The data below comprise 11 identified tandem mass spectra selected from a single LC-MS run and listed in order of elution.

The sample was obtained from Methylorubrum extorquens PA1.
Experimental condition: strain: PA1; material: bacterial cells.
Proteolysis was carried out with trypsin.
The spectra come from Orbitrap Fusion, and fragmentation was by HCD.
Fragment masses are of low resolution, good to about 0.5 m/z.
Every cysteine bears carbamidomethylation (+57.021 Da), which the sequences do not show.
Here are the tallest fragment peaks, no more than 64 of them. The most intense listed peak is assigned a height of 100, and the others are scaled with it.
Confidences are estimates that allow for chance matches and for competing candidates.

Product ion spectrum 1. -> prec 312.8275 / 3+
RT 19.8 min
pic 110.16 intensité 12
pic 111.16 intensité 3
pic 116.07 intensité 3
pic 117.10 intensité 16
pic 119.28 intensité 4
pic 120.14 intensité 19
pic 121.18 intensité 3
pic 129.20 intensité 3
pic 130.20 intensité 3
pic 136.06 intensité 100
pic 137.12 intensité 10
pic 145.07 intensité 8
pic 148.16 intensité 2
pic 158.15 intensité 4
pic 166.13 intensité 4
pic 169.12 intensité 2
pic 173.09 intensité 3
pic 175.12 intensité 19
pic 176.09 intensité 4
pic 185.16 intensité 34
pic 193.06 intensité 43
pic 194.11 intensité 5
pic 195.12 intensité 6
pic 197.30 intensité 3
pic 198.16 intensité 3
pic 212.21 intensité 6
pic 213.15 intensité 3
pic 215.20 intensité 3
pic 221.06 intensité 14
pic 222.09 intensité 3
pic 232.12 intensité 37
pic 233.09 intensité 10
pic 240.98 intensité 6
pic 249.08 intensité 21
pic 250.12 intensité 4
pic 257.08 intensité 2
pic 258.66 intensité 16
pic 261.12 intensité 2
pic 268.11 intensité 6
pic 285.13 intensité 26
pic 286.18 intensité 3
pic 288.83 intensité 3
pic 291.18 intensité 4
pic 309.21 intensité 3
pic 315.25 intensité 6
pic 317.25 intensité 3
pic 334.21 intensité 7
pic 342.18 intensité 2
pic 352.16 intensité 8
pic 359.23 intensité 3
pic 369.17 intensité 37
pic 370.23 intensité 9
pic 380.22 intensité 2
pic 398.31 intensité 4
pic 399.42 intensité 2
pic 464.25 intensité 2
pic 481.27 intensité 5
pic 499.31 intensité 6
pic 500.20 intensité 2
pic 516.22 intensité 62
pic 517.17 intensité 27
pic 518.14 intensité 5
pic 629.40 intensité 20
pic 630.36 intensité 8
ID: SGYIFHGR (0.99)
Molecular formula: C43H61N13O11; Error: -0.7 ppm; Backbone bonds with an ion: 6 of 7; Protein: Large ribosomal subunit protein uL18 (rplR, A9W4S4); Organism: Methylorubrum extorquens; Measured neutral mass: 935.461 Da
Interpreted peaks:
- 110.16: H immonium
- 117.10: a2
- 120.14: F immonium
- 136.06: Y immonium
- 145.07: b2
- 175.12: y1
- 185.16: y3 2+
- 232.12: y2
- 258.66: y4 2+
- 285.13: b5 2+
- 352.16: y3-NH3
- 369.17: y3
- 370.23: y3 M+1
- 516.22: y4
- 517.17: y4 M+1
- 629.40: y5
- 630.36: y5 M+1

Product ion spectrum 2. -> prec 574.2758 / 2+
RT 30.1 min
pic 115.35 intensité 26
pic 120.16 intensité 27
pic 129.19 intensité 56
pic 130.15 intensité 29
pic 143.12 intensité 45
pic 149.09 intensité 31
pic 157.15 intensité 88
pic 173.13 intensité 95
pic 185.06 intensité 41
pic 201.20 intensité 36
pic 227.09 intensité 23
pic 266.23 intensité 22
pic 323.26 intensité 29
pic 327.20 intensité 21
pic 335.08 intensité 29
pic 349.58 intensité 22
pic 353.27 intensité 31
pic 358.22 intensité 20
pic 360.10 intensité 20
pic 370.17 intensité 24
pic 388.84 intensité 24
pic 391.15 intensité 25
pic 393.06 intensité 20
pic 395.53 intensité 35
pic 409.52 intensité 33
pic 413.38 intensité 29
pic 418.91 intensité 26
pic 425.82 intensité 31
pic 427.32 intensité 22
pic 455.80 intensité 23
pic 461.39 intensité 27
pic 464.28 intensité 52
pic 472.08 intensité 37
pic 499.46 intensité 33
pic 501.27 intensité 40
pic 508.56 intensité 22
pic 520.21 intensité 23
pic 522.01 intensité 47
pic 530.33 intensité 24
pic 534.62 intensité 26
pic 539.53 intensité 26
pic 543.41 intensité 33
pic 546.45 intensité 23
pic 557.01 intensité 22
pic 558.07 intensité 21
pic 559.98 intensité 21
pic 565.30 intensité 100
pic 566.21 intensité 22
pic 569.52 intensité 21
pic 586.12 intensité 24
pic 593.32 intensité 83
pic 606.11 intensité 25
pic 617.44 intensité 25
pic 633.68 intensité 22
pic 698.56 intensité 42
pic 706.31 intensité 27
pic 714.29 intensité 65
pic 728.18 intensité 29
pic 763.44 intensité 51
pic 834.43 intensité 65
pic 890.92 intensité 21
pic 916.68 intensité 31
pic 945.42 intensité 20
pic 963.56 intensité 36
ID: LAEAGLEECR (0.99)
Molecular formula: C46H78N14O18S; Error: +2.7 ppm; Backbone bonds with an ion: 7 of 9; Measured neutral mass: 1146.537 Da
Interpreted peaks:
- 157.15: a2 or y1-H2O
- 185.06: b2
- 335.08: y2
- 464.28: y3
- 565.30: precursor-H2O 2+
- 593.32: y4
- 706.31: y5
- 763.44: y6
- 834.43: y7
- 963.56: y8

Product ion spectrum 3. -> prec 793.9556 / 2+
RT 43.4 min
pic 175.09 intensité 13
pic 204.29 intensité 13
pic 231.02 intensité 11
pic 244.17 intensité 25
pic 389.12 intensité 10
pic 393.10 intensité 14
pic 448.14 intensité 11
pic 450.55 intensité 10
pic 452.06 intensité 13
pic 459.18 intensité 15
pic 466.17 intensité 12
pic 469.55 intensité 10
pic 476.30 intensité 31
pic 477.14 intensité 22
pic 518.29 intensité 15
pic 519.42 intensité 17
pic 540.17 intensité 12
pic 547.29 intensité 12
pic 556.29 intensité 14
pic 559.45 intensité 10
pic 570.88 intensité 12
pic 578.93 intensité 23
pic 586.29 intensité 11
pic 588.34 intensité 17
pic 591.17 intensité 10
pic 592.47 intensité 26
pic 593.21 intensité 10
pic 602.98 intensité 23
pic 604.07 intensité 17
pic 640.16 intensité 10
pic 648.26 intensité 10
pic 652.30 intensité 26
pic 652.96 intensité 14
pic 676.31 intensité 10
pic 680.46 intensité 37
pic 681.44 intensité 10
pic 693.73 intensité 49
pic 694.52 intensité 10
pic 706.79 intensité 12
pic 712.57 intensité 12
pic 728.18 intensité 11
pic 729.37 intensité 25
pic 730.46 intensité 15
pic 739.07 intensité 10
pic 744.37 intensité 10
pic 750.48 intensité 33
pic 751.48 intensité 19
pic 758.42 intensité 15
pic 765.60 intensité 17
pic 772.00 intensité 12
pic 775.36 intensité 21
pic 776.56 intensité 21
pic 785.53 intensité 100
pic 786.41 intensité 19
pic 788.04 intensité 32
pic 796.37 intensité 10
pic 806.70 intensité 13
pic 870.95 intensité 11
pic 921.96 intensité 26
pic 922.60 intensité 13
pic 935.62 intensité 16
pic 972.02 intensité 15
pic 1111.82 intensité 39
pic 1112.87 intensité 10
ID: RFGDAEKPLLVSVR (0.90)
Molecular formula: C71H119N21O20; Error: +1.7 ppm; Backbone bonds with an ion: 4 of 13; Measured neutral mass: 1585.897 Da
Interpreted peaks:
- 175.09: y1
- 448.14: a4
- 459.18: b4-NH3
- 476.30: b4
- 547.29: b5
- 556.29: y5-NH3 or y10 2+
- 648.26: a6
- 676.31: b6
- 1111.82: y10
- 1112.87: y10 M+1

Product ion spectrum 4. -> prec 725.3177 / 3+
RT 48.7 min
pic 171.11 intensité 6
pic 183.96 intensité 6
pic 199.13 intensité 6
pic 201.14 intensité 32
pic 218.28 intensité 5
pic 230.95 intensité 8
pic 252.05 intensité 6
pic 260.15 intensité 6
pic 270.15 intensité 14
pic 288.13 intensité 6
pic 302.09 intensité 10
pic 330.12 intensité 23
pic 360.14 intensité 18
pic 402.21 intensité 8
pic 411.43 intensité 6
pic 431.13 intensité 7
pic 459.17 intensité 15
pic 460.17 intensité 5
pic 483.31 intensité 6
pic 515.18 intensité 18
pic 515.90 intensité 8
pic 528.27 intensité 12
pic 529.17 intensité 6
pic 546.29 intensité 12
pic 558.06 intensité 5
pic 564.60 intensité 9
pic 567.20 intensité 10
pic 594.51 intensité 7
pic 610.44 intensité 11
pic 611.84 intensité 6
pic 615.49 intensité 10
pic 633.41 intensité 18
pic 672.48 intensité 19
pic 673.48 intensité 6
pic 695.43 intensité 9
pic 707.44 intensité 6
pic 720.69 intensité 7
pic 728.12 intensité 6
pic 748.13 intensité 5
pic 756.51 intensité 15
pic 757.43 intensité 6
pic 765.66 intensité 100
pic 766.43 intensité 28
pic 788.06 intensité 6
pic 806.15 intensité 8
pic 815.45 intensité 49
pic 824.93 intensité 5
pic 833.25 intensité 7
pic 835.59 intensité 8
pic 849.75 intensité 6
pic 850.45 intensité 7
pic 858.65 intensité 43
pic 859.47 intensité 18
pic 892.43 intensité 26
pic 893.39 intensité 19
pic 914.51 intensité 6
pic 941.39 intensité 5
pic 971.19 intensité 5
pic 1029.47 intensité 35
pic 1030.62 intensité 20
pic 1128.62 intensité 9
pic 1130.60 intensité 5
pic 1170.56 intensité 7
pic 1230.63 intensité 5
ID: (-17.03)-QFAESVGENTVHGSDSADNAR (0.99)
Molecular formula: C88H132N28O37; Error: +0.2 ppm; Backbone bonds with an ion: 11 of 20; Protein: Nucleoside diphosphate kinase (ndk, A9W4A4); Organism: Methylorubrum extorquens; Measured neutral mass: 2172.931 Da
Interpreted peaks:
- 302.09: a3
- 330.12: b3
- 360.14: y3
- 459.17: b4
- 460.17: b4 M+1
- 528.27: b5-H2O or y5-H2O
- 546.29: y5 or b5
- 564.60: y11 2+ or b11-H2O 2+
- 615.49: y12 2+
- 633.41: y6
- 672.48: y13 2+
- 756.51: y15-H2O 2+
- 765.66: y15 2+
- 850.45: b17 2+
- 858.65: y17 2+
- 892.43: y9
- 893.39: y9 M+1
- 1029.47: y10
- 1030.62: y10 M+1
- 1128.62: y11

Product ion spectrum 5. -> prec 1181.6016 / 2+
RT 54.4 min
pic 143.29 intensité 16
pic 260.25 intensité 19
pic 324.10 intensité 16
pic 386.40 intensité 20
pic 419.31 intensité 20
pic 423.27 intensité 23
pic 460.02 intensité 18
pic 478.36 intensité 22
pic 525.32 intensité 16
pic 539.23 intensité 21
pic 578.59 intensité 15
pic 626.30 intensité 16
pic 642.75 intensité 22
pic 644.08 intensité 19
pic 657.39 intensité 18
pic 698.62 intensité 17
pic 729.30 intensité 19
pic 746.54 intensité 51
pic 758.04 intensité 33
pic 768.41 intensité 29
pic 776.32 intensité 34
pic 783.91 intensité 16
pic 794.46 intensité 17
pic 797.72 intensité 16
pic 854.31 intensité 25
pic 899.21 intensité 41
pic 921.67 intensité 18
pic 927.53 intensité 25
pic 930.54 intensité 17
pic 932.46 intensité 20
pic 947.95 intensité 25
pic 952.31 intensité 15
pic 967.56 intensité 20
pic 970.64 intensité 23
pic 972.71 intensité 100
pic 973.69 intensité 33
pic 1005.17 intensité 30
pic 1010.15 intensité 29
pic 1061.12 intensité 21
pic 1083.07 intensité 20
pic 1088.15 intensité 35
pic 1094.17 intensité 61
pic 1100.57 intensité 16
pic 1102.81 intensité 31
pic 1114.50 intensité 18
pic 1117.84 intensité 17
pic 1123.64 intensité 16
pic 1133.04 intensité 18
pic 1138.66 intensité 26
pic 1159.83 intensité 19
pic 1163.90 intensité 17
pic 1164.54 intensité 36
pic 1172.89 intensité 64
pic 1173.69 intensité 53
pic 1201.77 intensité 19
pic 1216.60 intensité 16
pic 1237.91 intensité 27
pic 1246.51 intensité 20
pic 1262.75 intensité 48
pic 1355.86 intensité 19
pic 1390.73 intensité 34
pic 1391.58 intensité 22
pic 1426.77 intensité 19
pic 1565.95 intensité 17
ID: YCVVFQTLNHKPELSVNASR (0.90)
Molecular formula: C104H164N30O31S; Error: -0.6 ppm; Backbone bonds with an ion: 7 of 19; Measured neutral mass: 2361.189 Da
Interpreted peaks:
- 324.10: b2
- 423.27: b3
- 746.54: y7
- 797.72: b6
- 970.64: y17 2+
- 972.71: y9
- 973.69: y9 M+1
- 1100.57: y10 or y19 2+
- 1172.89: precursor-H2O 2+
- 1237.91: y11
- 1262.75: b10
- 1390.73: b11
- 1391.58: b11 M+1
- 1565.95: y14

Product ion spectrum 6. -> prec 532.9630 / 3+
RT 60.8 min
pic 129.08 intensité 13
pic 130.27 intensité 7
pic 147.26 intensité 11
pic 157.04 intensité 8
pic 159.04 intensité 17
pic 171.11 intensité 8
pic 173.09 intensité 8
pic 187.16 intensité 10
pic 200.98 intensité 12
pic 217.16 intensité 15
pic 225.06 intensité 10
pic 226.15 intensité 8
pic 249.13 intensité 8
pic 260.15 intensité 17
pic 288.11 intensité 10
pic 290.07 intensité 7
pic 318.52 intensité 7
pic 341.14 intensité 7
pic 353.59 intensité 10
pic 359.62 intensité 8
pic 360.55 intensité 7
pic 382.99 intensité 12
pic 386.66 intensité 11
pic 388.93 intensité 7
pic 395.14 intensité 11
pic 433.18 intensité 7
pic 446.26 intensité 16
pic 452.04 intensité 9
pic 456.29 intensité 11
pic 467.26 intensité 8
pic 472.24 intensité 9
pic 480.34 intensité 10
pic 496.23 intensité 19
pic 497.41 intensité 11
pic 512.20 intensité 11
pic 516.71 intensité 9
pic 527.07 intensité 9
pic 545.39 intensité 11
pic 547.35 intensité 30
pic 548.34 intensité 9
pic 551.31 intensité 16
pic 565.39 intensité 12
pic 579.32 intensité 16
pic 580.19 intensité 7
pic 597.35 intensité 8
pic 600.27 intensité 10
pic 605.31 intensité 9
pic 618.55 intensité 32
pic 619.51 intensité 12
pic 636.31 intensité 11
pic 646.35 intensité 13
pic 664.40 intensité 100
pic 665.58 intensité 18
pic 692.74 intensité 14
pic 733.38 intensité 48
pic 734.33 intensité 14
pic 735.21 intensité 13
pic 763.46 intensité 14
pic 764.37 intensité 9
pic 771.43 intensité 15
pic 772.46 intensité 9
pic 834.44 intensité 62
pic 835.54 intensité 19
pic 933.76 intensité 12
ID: GVSHVALVTDATWLK (0.99)
Molecular formula: C73H117N19O21; Error: +0.0 ppm; Backbone bonds with an ion: 11 of 14; Measured neutral mass: 1595.867 Da
Interpreted peaks:
- 129.08: a2 or y1-H2O
- 147.26: y1
- 157.04: b2
- 159.04: W immonium
- 260.15: y2
- 446.26: y3
- 467.26: y8 2+
- 480.34: b5
- 527.07: precursor-H2O 3+
- 547.35: y4
- 548.34: y4 M+1
- 551.31: b6
- 618.55: y5
- 619.51: y5 M+1
- 646.35: b7-H2O
- 664.40: b7
- 665.58: b7 M+1
- 733.38: y6
- 734.33: y6 M+1
- 763.46: b8
- 764.37: b8 M+1
- 834.44: y7
- 835.54: y7 M+1

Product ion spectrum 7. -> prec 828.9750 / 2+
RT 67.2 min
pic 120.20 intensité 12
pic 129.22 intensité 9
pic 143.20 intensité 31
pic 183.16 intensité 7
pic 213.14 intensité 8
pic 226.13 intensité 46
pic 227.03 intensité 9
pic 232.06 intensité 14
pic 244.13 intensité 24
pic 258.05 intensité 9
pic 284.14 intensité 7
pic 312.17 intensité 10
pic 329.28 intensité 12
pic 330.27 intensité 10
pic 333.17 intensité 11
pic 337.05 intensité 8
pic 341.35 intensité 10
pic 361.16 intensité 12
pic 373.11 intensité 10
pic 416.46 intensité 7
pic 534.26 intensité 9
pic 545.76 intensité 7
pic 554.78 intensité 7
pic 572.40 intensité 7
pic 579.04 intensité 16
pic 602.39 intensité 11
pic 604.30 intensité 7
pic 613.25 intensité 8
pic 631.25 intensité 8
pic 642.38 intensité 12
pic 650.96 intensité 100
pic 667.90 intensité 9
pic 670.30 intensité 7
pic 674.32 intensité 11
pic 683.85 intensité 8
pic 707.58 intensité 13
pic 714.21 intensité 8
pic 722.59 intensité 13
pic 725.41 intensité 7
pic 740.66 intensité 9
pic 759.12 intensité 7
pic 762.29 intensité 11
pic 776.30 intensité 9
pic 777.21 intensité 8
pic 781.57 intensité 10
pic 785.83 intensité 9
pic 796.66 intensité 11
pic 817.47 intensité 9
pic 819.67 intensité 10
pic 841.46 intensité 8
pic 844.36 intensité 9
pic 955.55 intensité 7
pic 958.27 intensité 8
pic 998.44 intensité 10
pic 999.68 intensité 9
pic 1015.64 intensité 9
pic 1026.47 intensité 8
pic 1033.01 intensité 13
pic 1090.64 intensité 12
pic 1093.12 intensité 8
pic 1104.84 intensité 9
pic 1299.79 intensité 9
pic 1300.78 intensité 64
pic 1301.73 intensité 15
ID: GSVIPLFVNQIKEGR (0.99)
Molecular formula: C75H125N21O21; Error: -0.3 ppm; Backbone bonds with an ion: 7 of 14; Protein: UDP-glucose 4-epimerase (capD, A0A2N9ALR5); Organism: Methylorubrum extorquens; Measured neutral mass: 1655.935 Da
Interpreted peaks:
- 120.20: F immonium
- 226.13: b3-H2O
- 232.06: y2
- 244.13: b3
- 329.28: a4
- 361.16: y3
- 545.76: y9 2+
- 602.39: y5
- 650.96: y11 2+
- 707.58: y12 2+
- 844.36: y7
- 1090.64: y9
- 1300.78: y11
- 1301.73: y11 M+1

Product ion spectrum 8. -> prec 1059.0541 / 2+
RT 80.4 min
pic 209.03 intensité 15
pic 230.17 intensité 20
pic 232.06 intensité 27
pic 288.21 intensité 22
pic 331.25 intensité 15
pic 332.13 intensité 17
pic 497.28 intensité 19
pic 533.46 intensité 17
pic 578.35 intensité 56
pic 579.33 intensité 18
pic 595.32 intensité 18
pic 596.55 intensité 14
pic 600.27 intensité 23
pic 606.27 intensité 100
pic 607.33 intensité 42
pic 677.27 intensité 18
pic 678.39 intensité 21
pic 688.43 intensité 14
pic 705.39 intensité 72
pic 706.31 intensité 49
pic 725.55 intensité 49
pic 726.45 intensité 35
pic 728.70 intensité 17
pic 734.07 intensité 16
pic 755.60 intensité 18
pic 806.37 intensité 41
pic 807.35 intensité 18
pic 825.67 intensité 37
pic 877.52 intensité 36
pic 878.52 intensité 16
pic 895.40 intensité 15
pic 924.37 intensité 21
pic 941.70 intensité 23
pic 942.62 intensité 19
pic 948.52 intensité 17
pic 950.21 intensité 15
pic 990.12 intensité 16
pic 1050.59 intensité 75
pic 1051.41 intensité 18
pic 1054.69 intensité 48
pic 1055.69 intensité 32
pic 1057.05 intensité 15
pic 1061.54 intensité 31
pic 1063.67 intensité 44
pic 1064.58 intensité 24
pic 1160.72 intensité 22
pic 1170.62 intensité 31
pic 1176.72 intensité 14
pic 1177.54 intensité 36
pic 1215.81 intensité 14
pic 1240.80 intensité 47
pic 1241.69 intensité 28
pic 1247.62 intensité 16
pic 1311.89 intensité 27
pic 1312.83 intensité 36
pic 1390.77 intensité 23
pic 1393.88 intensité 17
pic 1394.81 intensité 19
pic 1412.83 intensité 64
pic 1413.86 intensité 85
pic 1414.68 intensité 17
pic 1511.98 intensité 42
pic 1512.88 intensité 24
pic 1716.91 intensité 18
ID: (-17.03)-QVGSGGHVTAADLSEPLLAVGR (0.90)
Molecular formula: C91H149N27O31; Error: +1.1 ppm; Backbone bonds with an ion: 10 of 21; Measured neutral mass: 2116.094 Da
Interpreted peaks:
- 232.06: y2
- 331.25: y3
- 497.28: y5-H2O
- 578.35: a7
- 606.27: b7
- 607.33: b7 M+1
- 677.27: a8
- 688.43: b8-NH3
- 705.39: b8
- 725.55: y7
- 806.37: b9
- 807.35: b9 M+1
- 877.52: b10
- 878.52: b10 M+1
- 941.70: y9
- 948.52: b11
- 1054.69: y10
- 1055.69: y10 M+1
- 1063.67: b12
- 1064.58: b12 M+1
- 1176.72: b13
- 1240.80: y12
- 1241.69: y12 M+1
- 1311.89: y13
- 1394.81: y14-H2O
- 1412.83: y14
- 1511.98: y15
- 1512.88: y15 M+1

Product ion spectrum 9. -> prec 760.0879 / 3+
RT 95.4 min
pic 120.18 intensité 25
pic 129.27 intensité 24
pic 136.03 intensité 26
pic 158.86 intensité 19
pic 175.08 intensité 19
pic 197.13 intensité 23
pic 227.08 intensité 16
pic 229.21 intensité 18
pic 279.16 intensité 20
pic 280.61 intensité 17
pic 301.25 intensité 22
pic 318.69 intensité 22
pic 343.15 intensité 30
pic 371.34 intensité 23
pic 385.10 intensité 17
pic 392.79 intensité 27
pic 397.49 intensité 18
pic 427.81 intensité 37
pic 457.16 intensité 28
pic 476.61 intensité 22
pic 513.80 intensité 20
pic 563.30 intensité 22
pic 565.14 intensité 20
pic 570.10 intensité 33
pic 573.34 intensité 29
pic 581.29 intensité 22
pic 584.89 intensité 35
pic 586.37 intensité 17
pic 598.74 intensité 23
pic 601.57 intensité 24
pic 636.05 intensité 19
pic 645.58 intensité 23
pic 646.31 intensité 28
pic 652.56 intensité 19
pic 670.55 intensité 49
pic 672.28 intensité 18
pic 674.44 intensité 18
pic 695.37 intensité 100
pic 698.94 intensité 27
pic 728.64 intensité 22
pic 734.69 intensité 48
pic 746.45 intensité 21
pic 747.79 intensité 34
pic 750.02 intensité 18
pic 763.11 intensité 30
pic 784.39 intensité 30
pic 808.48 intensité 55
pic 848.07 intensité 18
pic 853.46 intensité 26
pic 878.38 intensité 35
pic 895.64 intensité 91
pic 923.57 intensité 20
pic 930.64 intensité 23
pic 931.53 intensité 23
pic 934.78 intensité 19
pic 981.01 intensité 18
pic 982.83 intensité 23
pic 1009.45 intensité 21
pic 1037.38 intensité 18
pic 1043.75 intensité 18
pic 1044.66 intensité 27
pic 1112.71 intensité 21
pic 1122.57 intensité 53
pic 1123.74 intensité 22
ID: YKTIPVVELLNLSINSTMSR (0.99)
Molecular formula: C101H172N26O31S; Error: +0.7 ppm; Backbone bonds with an ion: 9 of 19; Protein: Protein-export membrane protein SecF (secF, A0A1S1PA29); Organism: Methylorubrum extorquens; Measured neutral mass: 2277.242 Da
Interpreted peaks:
- 136.03: Y immonium
- 175.08: y1
- 197.13: b3 2+ or y3 2+
- 563.30: y5-H2O
- 570.10: b10-H2O 2+
- 581.29: y5
- 586.37: b5-NH3
- 636.05: b11 2+
- 695.37: y6
- 808.48: y7
- 895.64: y8
- 930.64: b8
- 934.78: b17-H2O 2+ or y17-H2O 2+
- 1009.45: b18 2+
- 1043.75: b9 or b19-H2O 2+
- 1122.57: y10
- 1123.74: y10 M+1

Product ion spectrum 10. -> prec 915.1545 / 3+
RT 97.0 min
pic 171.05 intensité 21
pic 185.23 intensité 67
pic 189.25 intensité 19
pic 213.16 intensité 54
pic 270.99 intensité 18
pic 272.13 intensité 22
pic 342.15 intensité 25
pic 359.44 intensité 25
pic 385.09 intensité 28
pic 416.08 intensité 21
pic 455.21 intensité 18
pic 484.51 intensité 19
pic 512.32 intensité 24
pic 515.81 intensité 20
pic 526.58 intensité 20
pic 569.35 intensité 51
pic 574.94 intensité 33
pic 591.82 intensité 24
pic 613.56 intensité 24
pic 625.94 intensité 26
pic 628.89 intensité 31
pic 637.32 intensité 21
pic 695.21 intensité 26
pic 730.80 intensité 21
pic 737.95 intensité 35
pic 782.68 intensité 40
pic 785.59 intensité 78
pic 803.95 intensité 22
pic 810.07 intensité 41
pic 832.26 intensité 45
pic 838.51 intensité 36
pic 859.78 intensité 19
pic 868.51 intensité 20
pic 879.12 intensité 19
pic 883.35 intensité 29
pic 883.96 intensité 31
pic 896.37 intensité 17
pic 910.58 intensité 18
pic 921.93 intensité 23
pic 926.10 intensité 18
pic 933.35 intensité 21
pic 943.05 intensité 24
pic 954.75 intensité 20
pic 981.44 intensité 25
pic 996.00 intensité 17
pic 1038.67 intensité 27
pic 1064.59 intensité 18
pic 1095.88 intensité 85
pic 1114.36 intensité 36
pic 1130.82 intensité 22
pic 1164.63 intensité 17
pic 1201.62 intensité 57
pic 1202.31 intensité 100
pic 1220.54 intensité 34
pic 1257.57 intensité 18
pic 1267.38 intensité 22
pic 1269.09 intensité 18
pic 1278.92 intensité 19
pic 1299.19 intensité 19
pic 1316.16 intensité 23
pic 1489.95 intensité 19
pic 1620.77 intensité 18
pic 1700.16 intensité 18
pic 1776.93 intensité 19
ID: LVEPDDLIWVHDYHLLPLASELR (0.90)
Molecular formula: C128H195N31O36; Error: +1.3 ppm; Backbone bonds with an ion: 8 of 22; Protein: Trehalose-6-phosphate synthase (otsA, A0A1S1P7S5); Organism: Methylorubrum extorquens; Measured neutral mass: 2742.442 Da
Interpreted peaks:
- 185.23: a2
- 213.16: b2
- 342.15: b3
- 730.80: y18 3+
- 782.68: y13 2+
- 785.59: y7
- 832.26: y14 2+
- 981.44: y16 2+
- 1095.88: y18 2+
- 1201.62: y20 2+
- 1316.16: y22 2+

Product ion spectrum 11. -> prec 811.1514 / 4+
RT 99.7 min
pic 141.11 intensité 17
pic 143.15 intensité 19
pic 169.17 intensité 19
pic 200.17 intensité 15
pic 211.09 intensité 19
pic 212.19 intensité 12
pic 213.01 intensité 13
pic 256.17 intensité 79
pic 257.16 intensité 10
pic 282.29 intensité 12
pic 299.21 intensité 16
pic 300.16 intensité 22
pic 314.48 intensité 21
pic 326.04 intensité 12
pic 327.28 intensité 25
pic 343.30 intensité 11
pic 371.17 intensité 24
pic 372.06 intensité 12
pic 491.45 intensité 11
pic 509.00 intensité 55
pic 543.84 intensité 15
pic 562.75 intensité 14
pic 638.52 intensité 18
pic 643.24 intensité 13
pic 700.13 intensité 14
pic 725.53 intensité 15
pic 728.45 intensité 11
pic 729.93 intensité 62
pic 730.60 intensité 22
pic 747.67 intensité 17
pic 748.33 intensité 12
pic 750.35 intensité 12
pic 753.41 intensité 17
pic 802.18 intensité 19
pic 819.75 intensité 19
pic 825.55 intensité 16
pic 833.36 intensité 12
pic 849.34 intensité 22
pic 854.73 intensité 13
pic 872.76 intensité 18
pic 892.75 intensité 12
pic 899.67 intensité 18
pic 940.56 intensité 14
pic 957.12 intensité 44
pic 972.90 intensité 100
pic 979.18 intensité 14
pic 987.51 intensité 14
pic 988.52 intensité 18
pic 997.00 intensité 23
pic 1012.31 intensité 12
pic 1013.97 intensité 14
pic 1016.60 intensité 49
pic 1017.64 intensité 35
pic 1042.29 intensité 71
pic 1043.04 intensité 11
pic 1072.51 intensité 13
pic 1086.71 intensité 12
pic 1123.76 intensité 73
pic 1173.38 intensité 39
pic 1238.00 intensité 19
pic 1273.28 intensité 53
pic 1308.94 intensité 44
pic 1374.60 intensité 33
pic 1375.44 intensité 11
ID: AALAPAMAAEVYGLDILERDVEDEAHNTTR (0.99)
Molecular formula: C138H221N39O49S; Error: +1.4 ppm; Backbone bonds with an ion: 16 of 29; Measured neutral mass: 3240.576 Da
Interpreted peaks:
- 143.15: b2
- 256.17: b3
- 327.28: b4
- 491.45: y4
- 638.52: y16 3+
- 849.34: y22 3+
- 899.67: y15 2+
- 940.56: y25 3+
- 957.12: y16 2+
- 972.90: y26 3+
- 1013.97: y17 2+
- 1042.29: y18 2+
- 1072.51: y9
- 1123.76: y19 2+
- 1173.38: y20 2+
- 1238.00: y21 2+
- 1273.28: y22 2+
- 1308.94: y23 2+
- 1374.60: y24 2+